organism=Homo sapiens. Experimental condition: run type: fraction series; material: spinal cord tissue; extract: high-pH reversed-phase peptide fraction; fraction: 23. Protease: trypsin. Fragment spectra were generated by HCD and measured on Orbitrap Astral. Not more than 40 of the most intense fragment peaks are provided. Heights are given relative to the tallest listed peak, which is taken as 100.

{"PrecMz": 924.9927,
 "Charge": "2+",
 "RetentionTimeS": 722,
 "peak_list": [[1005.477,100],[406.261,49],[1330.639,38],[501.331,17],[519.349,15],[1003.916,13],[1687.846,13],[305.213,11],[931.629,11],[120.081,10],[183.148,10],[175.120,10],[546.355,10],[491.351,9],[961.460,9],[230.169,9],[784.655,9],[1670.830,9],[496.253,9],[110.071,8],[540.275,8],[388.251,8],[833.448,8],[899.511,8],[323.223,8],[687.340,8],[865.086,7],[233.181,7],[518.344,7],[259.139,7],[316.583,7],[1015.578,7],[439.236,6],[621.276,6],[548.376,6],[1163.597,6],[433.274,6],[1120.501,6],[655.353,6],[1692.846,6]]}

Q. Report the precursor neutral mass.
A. It comes to 1847.971 Da, via (m/z − 1.00728) × 2.

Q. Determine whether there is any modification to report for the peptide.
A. Yes. Mods: a TMTpro tag on the N-terminus.

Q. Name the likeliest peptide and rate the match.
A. (tmtpro)-TIPIDGNFFTYTR
Reliability: high

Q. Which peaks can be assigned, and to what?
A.
120.081,immonium F
175.120,y1
259.139,y2-NH3
305.213,whole tag
406.261,b1
439.236,y3
491.351,a2
501.331,b2-H2O
519.349,b2
540.275,y4
687.340,y5
1005.477,y8
1015.578,b7
1120.501,y9
1330.639,y11

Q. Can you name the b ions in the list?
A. b1, b2 and b7.

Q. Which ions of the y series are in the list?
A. y1, y3, y4, y5, y8, y9 and y11.